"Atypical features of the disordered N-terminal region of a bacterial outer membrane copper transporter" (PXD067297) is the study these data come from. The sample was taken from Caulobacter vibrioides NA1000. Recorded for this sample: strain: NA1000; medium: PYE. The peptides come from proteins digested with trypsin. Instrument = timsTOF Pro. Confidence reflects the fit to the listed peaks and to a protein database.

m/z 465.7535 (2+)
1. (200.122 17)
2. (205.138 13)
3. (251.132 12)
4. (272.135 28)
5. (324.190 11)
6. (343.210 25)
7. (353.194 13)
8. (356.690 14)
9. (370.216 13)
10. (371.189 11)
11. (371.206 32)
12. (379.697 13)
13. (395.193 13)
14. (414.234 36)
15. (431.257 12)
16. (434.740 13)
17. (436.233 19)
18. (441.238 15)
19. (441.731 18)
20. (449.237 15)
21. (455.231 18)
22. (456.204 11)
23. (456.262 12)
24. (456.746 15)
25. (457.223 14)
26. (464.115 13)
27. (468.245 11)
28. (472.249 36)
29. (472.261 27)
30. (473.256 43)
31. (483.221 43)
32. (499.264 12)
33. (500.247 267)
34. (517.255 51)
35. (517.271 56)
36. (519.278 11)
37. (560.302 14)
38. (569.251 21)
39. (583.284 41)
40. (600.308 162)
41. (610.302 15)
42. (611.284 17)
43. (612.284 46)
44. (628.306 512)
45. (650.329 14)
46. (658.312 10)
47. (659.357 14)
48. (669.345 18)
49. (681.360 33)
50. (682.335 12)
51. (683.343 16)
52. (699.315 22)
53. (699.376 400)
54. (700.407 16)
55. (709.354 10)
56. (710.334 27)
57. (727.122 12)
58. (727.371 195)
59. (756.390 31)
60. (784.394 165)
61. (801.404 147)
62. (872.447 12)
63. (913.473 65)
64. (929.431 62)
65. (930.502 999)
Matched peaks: 431.26 -> y4 | 560.30 -> y5 | 272.14 -> b2 | 371.21 -> b3 | 500.25 -> b4 | 628.31 -> b5 | 727.37 -> b6 | 784.39 -> b7 | 414.23 -> y4-NH3 | 756.39 -> y7-H2O | 353.19 -> b3-H2O | 483.22 -> b4-NH3 | 610.30 -> b5-H2O | 611.28 -> b5-NH3 | 709.35 -> b6-H2O | 710.33 -> b6-NH3 | 343.21 -> a3 | 472.25 -> a4 | 600.31 -> a5 | 699.38 -> a6 | 456.75 -> precursor-H2O 2+ | 930.50 -> precursor
Peptide: RDVEQVGK - 0.99
Elemental formula: C38H67N13O14; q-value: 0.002; Organism: Caulobacter vibrioides